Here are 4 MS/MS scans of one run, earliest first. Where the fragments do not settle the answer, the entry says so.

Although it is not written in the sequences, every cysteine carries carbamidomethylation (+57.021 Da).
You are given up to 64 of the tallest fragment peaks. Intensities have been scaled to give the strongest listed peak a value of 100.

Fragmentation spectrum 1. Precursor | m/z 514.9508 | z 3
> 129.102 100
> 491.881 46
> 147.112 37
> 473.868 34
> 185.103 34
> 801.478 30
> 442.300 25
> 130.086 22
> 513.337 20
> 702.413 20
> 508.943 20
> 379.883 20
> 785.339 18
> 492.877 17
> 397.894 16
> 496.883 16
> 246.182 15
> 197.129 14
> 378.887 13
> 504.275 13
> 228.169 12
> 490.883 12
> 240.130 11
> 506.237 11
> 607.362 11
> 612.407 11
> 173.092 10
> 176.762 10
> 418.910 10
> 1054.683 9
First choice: unknown

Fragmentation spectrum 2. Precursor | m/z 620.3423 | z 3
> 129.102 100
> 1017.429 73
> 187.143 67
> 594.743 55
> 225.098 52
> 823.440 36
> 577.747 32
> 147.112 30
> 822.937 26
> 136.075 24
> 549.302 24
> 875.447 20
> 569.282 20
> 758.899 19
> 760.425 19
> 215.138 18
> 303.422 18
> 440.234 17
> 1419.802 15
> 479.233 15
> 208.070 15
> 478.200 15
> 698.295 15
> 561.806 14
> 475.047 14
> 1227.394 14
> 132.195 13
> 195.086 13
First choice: unidentified

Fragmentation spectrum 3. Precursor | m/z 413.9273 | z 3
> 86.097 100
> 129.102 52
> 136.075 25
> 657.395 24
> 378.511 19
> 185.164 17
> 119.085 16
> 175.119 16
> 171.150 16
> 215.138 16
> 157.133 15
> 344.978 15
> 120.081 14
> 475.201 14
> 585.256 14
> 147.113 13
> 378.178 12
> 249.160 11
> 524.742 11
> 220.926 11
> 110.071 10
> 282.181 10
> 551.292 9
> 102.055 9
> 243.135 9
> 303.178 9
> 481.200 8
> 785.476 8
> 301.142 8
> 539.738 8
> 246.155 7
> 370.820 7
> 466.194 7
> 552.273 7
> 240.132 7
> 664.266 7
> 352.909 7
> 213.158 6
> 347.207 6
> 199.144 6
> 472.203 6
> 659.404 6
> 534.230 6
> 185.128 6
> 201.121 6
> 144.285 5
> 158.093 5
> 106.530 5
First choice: IELVKPISAAAK
Probability: 70%
Competing matches: anything else (confidence 30%)
Matched peaks:
> 86.097 100 "imm. L/I"
> 129.102 52 "y1-18"
> 136.075 25 "none"
> 657.395 24 "y7"
> 378.511 19 "none"
> 185.164 17 "none"
> 119.085 16 "none"
> 175.119 16 "none"
> 171.150 16 "none"
> 215.138 16 "a2"
> 157.133 15 "none"
> 344.978 15 "none"
> 120.081 14 "none"
> 475.201 14 "none"
> 585.256 14 "none"
> 147.113 13 "y1"
> 378.178 12 "none"
> 249.160 11 "none"
> 524.742 11 "none"
> 220.926 11 "none"
> 110.071 10 "none"
> 282.181 10 "none"
> 551.292 9 "none"
> 102.055 9 "imm. E"
> 243.135 9 "b2"
> 303.178 9 "none"
> 481.200 8 "none"
> 785.476 8 "y8"
> 301.142 8 "none"
> 539.738 8 "none"
> 246.155 7 "none"
> 370.820 7 "none"
> 466.194 7 "none"
> 552.273 7 "none"
> 240.132 7 "none"
> 664.266 7 "none"
> 352.909 7 "none"
> 213.158 6 "none"
> 347.207 6 "none"
> 199.144 6 "none"
> 472.203 6 "none"
> 659.404 6 "none"
> 534.230 6 "none"
> 185.128 6 "none"
> 201.121 6 "y2-17"
> 144.285 5 "none"
> 158.093 5 "none"
> 106.530 5 "none"

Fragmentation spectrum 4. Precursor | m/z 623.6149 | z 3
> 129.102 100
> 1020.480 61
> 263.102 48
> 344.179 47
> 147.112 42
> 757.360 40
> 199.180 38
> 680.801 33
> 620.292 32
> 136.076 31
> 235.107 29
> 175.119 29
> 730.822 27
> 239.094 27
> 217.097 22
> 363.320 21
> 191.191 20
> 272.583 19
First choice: FDFVTSDHYHAICEK
Probability: 90%
Mods: only the fixed ones | Precursor error: +1.6 ppm | Bonds covered: 4 of 14 | Residues whose order the peaks leave open: F1-D2, F3-V4, T5-Y9, H10-E14
Matched peaks:
> 129.102 100 "y1-18"
> 1020.480 61 "none"
> 263.102 48 "b2"
> 344.179 47 "none"
> 147.112 42 "y1"
> 757.360 40 "y6"
> 199.180 38 "none"
> 680.801 33 "y11^2"
> 620.292 32 "none"
> 136.076 31 "imm. Y"
> 235.107 29 "a2"
> 175.119 29 "none"
> 730.822 27 "none"
> 239.094 27 "none"
> 217.097 22 "none"
> 363.320 21 "none"
> 191.191 20 "none"
> 272.583 19 "none"

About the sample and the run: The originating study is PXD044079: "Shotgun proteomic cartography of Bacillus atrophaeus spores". Sample species: Bacillus atrophaeus ATCC 9372. The sample: strain: ATCC 9372; material: spores; extract: SDS-PAGE single band, trypsin digest. Proteins were digested with trypsin. For these measurements the instrument was Q Exactive HF.